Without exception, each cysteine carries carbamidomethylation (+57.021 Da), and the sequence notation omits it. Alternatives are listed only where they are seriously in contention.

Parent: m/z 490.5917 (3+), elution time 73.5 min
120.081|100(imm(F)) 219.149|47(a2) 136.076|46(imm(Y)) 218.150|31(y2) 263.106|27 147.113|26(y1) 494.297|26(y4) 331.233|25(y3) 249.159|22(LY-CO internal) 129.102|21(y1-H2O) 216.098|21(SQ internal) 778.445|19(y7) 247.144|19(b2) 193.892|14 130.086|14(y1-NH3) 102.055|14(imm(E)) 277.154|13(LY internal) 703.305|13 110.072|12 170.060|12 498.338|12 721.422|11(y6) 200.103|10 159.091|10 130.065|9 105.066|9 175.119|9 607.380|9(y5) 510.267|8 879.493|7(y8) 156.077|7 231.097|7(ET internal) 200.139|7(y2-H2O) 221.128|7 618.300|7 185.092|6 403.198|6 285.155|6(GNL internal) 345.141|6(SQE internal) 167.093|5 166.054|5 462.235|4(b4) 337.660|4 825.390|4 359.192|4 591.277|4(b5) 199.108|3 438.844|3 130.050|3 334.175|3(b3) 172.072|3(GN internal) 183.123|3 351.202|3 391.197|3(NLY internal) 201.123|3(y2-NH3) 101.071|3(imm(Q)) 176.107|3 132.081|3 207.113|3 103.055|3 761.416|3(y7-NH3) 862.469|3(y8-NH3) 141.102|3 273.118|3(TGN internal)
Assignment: FVSQETGNLYIAK, 99%
Modified residues: none
Matched intensity: 70%
Precursor neutral mass: 1468.753 Da
Stretches of unproven order: F1-V2

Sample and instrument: The sample was sourced from Homo sapiens. Sample details: extract: depleted plasma, basic reversed-phase peptide fraction; fraction: 2. Protease for the digest: trypsin. Fragmentation was carried out by HCD.